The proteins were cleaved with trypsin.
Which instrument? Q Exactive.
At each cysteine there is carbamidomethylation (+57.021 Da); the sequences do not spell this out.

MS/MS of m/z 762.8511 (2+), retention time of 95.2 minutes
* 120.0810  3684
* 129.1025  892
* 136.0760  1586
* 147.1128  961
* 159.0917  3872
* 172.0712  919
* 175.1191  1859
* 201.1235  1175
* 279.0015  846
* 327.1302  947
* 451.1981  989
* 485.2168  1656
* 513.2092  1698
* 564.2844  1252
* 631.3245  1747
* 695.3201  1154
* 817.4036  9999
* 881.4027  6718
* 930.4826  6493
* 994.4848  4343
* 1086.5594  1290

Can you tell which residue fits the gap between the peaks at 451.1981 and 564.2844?
Gap of 113.0863 observed, consistent with residue mass 113.0841 for leucine or isoleucine (L/I).

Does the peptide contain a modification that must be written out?
Yes, list oxidation on M10.

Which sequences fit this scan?
EGTGWLWMIM(ox)ER
Probability: 98%

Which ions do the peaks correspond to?
175.1191	y1
451.1981	y3
564.2844	y4
695.3201	y5
881.4027	y6
994.4848	y7
631.3245	y5-CH4SO
817.4036	y6-CH4SO
930.4826	y7-CH4SO
327.1302	b4-H2O
513.2092	b5-H2O
159.0917	imm. W